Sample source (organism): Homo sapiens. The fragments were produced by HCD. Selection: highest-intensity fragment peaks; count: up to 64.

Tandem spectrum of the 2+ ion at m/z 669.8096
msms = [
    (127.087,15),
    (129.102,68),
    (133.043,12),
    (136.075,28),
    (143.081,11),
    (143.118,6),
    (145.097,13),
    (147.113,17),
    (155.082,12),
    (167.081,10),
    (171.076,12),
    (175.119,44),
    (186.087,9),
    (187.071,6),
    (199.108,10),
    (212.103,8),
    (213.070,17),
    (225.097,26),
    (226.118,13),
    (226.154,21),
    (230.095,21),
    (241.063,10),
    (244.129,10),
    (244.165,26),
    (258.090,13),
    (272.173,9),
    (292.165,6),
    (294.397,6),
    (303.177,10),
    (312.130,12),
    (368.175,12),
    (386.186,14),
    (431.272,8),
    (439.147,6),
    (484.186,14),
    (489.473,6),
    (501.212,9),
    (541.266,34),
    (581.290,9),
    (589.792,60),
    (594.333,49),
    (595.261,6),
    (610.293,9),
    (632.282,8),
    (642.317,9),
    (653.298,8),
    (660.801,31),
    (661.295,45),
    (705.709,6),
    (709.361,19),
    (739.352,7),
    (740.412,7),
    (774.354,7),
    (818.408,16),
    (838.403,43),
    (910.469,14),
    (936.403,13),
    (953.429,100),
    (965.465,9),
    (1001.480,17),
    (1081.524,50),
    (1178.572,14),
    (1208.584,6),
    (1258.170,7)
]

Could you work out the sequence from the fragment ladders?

The precursor has m/z 669.8096 and charge 2+, which gives a neutral mass of 1337.605 Da.

y series read C-terminus first; origin at water plus a proton (19.018):
y1 175.119: +156.101 = R
y2 303.177: +128.058 = Q
y3 431.272: +128.095 = K
y4 594.333: +163.061 = Y
y5 709.361: +115.028 = D
y6 838.403: +129.042 = E
y7 953.429: +115.026 = D
y8 1081.524: +128.095 = K
y9 1178.572: +97.048 = P
Interval from the last y ion to the full peptide (MH+): 160.04 = C(+57.02)

Here is the b series, read from the N-terminus and starting from a proton (1.007):
b2 258.090: +257.083 = tentatively C(+57.02) + P, or E + Q, order unknown
b3 386.186: +128.096 = K
b4 501.212: +115.026 = D

Assigned peptide C[Carbamidomethyl]PKDEDYKQR, theoretical mass 1337.603 Da.

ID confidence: firm
Labelled peaks: 953.43 [y7]; 589.79 [y9++]; 1081.52 [y8]; 594.33 [y4]; 661.30 [p-NH3++]; 175.12 [y1]; 838.40 [y6]; 541.27 [y8++]; 660.80 [p-H2O++]; 136.08 [Imm-Y]; 230.10 [a2]; 226.15 [internal PK]; 709.36 [y5]; 484.19 [b4-NH3]; 386.19 [b3]; 1178.57 [y9]; 936.40 [y7-NH3]; 258.09 [b2]; 368.18 [b3-H2O]; 133.04 [a1]; 303.18 [y2]; 244.13 [internal KD]; 501.21 [b4]; 431.27 [y3]; 292.17 [internal YK]